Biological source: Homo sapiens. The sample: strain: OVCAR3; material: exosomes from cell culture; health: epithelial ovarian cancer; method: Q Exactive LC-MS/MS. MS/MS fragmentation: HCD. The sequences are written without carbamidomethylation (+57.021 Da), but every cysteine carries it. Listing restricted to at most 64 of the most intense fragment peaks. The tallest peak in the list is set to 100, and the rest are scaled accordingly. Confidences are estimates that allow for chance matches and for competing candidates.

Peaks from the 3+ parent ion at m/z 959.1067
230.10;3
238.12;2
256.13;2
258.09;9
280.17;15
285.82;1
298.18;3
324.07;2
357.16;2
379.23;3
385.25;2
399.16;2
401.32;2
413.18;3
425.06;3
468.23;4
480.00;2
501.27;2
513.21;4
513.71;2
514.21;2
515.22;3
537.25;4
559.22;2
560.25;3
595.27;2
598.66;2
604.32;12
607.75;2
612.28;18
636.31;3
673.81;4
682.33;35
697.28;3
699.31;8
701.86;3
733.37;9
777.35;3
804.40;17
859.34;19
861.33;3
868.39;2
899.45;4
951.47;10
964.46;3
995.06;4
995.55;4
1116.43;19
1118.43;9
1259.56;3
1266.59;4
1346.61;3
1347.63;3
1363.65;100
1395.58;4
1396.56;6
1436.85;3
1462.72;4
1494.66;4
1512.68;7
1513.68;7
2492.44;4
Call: PSAPCVSCPCPLSVPSNNFAEGCVLR
Match confidence: high, 99%
Modifications: only the fixed ones
Molecular formula: C120H191N35O39S4
Calculated monoisotopic mass: 2874.2921 Da
Error: +2.1 ppm
Cleavages seen: 13 of 25
Protein match: Laminin subunit alpha-5 (LAMA5, O15230)
Location: 1906-1931
Taxon: Homo sapiens
Neutral mass: 2874.298 Da
Interpreted peaks: 230.10 internal PC-CO, 238.12 b3-H2O, 256.13 b3, 258.09 internal PC, 280.17 internal PLS-H2O, 298.18 internal PLS, 357.16 internal PCV, 413.18 internal PSNN, 468.23 internal PCPL, 513.21 b5, 560.25 internal PSNNF, 604.32 y5, 612.28 b6, 673.81 y12-NH3^2+, 682.33 y12^2+, 699.31 b7, 733.37 y6, 804.40 y7, 859.34 b8, 951.47 y8, 1116.43 b10, 1266.59 y11, 1346.61 y12-NH3, 1363.65 y12, 1395.58 b13-H2O, 1462.72 y13, 1494.66 b14-H2O, 1512.68 b14, 1513.68 b14 13C